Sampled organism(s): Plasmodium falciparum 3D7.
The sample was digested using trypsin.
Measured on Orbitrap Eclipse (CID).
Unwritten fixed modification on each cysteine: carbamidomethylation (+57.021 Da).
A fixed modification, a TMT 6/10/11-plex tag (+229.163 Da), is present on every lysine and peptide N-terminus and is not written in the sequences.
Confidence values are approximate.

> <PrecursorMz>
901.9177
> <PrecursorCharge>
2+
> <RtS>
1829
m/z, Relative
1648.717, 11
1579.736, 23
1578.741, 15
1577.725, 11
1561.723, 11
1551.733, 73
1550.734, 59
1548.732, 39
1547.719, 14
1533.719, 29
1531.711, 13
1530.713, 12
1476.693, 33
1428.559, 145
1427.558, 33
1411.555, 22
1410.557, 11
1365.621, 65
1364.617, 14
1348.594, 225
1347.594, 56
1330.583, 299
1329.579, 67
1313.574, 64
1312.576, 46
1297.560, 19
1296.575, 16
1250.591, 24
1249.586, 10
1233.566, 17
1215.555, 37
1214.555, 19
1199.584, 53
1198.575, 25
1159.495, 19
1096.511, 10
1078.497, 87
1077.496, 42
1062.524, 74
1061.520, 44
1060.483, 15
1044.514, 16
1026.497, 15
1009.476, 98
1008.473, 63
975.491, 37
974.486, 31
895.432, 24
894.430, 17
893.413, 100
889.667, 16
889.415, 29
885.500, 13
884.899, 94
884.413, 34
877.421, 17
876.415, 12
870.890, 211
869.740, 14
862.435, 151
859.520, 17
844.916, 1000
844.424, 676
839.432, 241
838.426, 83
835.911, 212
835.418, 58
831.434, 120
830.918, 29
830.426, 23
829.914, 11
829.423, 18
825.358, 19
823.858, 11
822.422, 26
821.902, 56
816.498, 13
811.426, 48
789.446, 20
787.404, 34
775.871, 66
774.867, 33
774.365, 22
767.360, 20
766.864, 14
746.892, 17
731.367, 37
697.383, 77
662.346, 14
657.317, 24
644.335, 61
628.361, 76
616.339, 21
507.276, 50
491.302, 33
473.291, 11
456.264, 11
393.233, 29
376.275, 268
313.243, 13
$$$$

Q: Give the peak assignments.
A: [(376.275, "y1"), (491.302, "y2"), (628.361, "y3"), (1159.495, "y7"), (393.233, "b1"), (507.276, "b2"), (644.335, "b3"), (731.367, "b4"), (894.430, "b5"), (1008.473, "b6"), (1427.558, "b9"), (473.291, "y2-H2O"), (697.383, "y4-H3PO4"), (811.426, "y5-H3PO4"), (974.486, "y6-H3PO4"), (1061.520, "y7-H3PO4"), (1198.575, "y8-H3PO4"), (876.415, "b5-H2O"), (1077.496, "b7-H3PO4"), (1214.555, "b8-H3PO4"), (1329.579, "b9-H3PO4"), (616.339, "a3"), (975.491, "y6-H3PO4 13C")]

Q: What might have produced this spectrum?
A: {"YNHSYNS[+79.9663]HDK": "99%"}

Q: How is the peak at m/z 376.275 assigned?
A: mz=376.275; ion=y1; description=the last residue (K), charge 1+

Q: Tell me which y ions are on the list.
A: y1, y2, y3 and y7.